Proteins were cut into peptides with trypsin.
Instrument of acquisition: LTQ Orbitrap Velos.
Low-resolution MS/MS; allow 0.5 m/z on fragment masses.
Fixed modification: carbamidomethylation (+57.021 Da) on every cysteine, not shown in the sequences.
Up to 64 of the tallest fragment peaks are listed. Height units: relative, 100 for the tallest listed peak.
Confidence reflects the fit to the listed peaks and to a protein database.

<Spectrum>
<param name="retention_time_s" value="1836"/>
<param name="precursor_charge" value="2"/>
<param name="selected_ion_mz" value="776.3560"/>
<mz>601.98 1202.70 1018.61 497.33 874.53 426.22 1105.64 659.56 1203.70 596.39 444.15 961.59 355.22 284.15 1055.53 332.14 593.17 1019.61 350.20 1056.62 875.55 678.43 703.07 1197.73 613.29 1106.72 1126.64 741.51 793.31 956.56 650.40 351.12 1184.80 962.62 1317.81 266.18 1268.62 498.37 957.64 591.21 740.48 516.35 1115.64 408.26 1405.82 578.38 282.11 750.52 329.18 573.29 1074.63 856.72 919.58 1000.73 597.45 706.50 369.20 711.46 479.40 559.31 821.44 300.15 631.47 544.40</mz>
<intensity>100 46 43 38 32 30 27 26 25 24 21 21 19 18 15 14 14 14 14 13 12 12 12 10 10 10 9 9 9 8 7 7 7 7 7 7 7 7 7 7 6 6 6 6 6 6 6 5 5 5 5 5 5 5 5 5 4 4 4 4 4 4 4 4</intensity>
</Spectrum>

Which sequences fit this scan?
FSDPSGSDYVAAAHK
Confidence in the match: 99%

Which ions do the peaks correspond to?
mz,ion
284.15,y2
355.22,y3
426.22,y4
497.33,y5
596.39,y6
874.53,y8
961.59,y9
1018.61,y10
1105.64,y11
1202.70,y12
601.98,y12²⁺
1317.81,y13
659.56,y13²⁺
703.07,y14²⁺
350.20,b3
591.21,b6
678.43,b7
793.31,b8
956.56,b9
1055.53,b10
1126.64,b11
1197.73,b12
1268.62,b13
1405.82,b14
266.18,y2-H2O
408.26,y4-H2O
479.40,y5-H2O
578.38,y6-H2O
741.51,y7-H2O
544.40,y11-H2O²⁺
1184.80,y12-H2O
332.14,b3-H2O
516.35,b5-H2O
573.29,b6-H2O
498.37,y5 M+1
597.45,y6 M+1
875.55,y8 M+1
962.62,y9 M+1
1019.61,y10 M+1
1106.72,y11 M+1
1203.70,y12 M+1

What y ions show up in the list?
y2, y3, y4, y5, y6, y8, y9, y10, y11, y12, y13 and y14.

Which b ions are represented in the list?
b3, b6, b7, b8, b9, b10, b11, b12, b13 and b14.

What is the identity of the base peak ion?
The peak at m/z 601.98 comes from y12²⁺, that is, the last 12 residues (PSGSDYVAAAHK), charge 2+.

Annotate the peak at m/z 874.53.
What appears at m/z 874.53 is y8, namely the last 8 residues (DYVAAAHK), charge 1+.